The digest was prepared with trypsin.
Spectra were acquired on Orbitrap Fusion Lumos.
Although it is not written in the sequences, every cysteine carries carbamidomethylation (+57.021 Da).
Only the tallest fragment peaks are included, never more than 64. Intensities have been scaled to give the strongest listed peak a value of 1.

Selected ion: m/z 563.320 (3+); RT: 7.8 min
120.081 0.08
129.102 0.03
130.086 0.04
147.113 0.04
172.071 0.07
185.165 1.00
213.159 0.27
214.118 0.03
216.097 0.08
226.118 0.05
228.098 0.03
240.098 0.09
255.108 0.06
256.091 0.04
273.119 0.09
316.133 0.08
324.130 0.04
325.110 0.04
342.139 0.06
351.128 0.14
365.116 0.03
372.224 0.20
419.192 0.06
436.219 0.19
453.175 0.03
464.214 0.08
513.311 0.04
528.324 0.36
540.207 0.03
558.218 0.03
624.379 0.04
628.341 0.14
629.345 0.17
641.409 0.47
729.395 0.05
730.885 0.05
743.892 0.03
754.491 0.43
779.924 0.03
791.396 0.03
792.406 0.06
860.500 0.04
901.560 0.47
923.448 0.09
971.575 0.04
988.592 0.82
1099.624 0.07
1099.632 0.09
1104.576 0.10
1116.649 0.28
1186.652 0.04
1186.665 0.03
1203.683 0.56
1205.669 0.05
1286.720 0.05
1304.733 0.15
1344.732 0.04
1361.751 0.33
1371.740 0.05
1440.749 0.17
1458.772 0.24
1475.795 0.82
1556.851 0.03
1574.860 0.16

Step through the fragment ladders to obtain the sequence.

The precursor sits at m/z 563.320 with charge 3+, so the neutral mass is 1686.938 Da.

y series, read from the C-terminus, beginning at water plus a proton (19.018):
y1 147.113: +128.095 = K
y3 372.224: +225.111 = a gap (could be P + Q, in either order)
y4 528.324: +156.100 = R
y5 641.409: +113.085 = L/I
y6 754.491: +113.082 = L/I
y7 901.560: +147.069 = F
y8 988.592: +87.032 = S
y9 1116.649: +128.057 = Q
y10 1203.683: +87.034 = S
y11 1304.733: +101.050 = T
y12 1361.751: +57.018 = G
y13 1475.795: +114.044 = N
y14 1574.860: +99.065 = V
Difference between MH+ and the last y ion: 113.09 = L/I

Sequence with mass gaps: LVNGTSQSFLLR[225.111]K. Mass does not tell L from I, so L stands for either.

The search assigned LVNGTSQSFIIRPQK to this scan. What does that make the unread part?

- PQ: calculated 225.111, observed 225.111
The peptide's calculated mass is 1686.942 Da.

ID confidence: firm, 99%
Interpreted peaks: y1 147.113; y3 372.224; y4 528.324; y5 641.409; y6 754.491; y7 901.560; y8 988.592; y9 1116.649; y10 1203.683; y11 1304.733; y12 1361.751; y13 1475.795; y14 1574.860; b2 213.159; y1-H2O 129.102; y1-NH3 130.086; y5-NH3 624.379; y8-NH3 971.575; y9-NH3 1099.624; y10-NH3 1186.652; y11-H2O 1286.720; y12-NH3 1344.732; y13-NH3 1458.772; y13-H2O++ 729.395; y14-H2O 1556.851; a2 185.165; NG internal 172.071; VN internal 214.118; SQ internal 216.097; PQ internal 226.118; NGT-H2O internal 255.108; NGT internal 273.119; Imm-F 120.081